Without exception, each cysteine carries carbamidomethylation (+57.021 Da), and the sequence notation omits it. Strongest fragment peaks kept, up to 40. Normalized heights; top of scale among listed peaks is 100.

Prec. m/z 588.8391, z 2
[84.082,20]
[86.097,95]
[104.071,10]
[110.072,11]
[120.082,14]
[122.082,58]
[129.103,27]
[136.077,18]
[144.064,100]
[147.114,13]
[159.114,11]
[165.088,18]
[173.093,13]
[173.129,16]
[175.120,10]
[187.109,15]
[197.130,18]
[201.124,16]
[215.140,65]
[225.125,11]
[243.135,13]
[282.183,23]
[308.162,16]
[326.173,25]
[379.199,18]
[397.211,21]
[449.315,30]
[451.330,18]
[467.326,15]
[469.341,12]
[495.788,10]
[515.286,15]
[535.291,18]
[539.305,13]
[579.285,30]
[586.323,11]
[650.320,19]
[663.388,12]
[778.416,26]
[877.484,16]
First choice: VSLVDKPFGSK - 99%
Modified residues: none
Elemental formula: C54H89N13O16
Theoretical neutral mass: 1175.6550 Da
Precursor mass error: +7.3 ppm
Backbone bonds with an ion: 7 of 10
Measured neutral mass: 1175.664 Da
Residues the ladder does not order: P7-S10
Peak assignments: 147.114: y1 | 535.291: y5 | 663.388: y6 | 778.416: y7 | 877.484: y8 | 495.788: y9++ | 539.305: y10++ | 187.109: b2 | 129.103: y1-H2O | 282.183: b3-H2O | 159.114: a2 | 84.082: K-NH3 immonium | 86.097: L/I immonium | 120.082: F immonium

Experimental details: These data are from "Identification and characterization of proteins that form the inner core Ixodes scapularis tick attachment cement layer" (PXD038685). The study's record names Ixodes scapularis and Oryctolagus cuniculus. Experimental condition: extract: urea protein extract, trypsin digest. Protease for the digest: trypsin. Recorded on Q Exactive HF.